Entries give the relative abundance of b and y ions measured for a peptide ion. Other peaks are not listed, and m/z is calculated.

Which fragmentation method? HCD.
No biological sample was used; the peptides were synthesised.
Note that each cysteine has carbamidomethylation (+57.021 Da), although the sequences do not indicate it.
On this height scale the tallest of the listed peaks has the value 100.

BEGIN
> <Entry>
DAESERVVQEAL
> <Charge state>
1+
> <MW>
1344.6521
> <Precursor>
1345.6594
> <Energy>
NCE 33
   mass/charge      Abundance            Ion
        187.07              2           b(2)
        203.14              1           y(2)
        316.11              8           b(3)
        403.15              7           b(4)
        460.24              4           y(4)
        532.19              7           b(5)
        559.31              1           y(5)
        658.38              1           y(6)
        688.29             24           b(6)
        787.36              8           b(7)
        814.48             40           y(7)
        886.43              8           b(8)
        943.52              7           y(8)
       1014.49              8           b(9)
       1030.55             37           y(9)
       1143.53             30          b(10)
       1159.60              4          y(10)
       1214.56              8          b(11)
       1230.63            100          y(11)
END

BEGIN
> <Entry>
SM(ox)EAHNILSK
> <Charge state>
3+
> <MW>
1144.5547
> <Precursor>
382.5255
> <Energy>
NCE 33
   mass/charge      Abundance            Ion
        147.11             54           y(1)
        234.14            100           y(2)
        235.07             16           b(2)
        286.61              3         b(5)++
        343.63             11         b(6)++
        347.23             53           y(3)
        356.21             36         y(6)++
        364.12              5           b(3)
        391.73             17         y(7)++
        456.25              9         y(8)++
        460.31             14           y(4)
        500.23              1         b(9)++
        529.77              2         y(9)++
        572.21              6           b(5)
        574.36             25           y(5)
        686.26              8           b(6)
        711.41             12           y(6)
        782.45              6           y(7)
        799.34              4           b(7)
        911.49              1           y(8)
END

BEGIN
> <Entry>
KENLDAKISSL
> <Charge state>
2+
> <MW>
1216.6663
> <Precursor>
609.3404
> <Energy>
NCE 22
   mass/charge      Abundance            Ion
        132.10             18           y(1)
        219.13             12           y(2)
        258.14              5           b(2)
        306.17             16           y(3)
        419.25              7           y(4)
        456.76             11         b(8)++
        485.27              9           b(4)
        500.28             23         b(9)++
        543.79            100        b(10)++
        545.29              2        y(10)++
        547.34              5           y(5)
        618.38             27           y(6)
        671.34              9           b(6)
        733.41             12           y(7)
        799.43             13           b(7)
        846.49             18           y(8)
        912.51             21           b(8)
        960.54             13           y(9)
        999.55              6           b(9)
       1086.58             10          b(10)
       1089.58             20          y(10)
END